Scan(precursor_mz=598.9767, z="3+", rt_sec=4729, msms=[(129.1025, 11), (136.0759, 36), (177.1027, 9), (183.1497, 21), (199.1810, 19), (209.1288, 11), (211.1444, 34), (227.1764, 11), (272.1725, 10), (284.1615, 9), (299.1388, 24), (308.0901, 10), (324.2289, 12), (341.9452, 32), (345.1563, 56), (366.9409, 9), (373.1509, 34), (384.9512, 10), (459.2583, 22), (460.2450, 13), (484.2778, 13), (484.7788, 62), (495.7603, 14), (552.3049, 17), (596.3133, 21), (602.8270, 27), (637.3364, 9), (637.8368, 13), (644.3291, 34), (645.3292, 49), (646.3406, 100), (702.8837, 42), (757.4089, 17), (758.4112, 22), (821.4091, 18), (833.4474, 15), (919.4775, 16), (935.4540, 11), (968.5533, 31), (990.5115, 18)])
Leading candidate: EGGFLSTLASHVHGPTGK (confidence 0.99)
Mods: none | Theoretical neutral mass: 1793.9060 Da | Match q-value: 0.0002
Fragment assignments: 459.2583 (y5); 596.3133 (y6); 919.4775 (y9); 460.2450 (y9^2+); 990.5115 (y10); 495.7603 (y10^2+); 552.3049 (y11^2+); 602.8270 (y12^2+); 646.3406 (y13^2+); 702.8837 (y14^2+); 833.4474 (y17^2+); 129.1025 (y1-H2O); 637.3364 (y13-H2O^2+); 637.8368 (y13-NH3^2+); 373.1509 (b4-H2O)

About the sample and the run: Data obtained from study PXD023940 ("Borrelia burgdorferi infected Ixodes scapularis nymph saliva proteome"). Conditions of this sample: organism: Ixodes scapularis; material: saliva. Proteins were cut into peptides with trypsin. Mass spectrometer used: Q Exactive.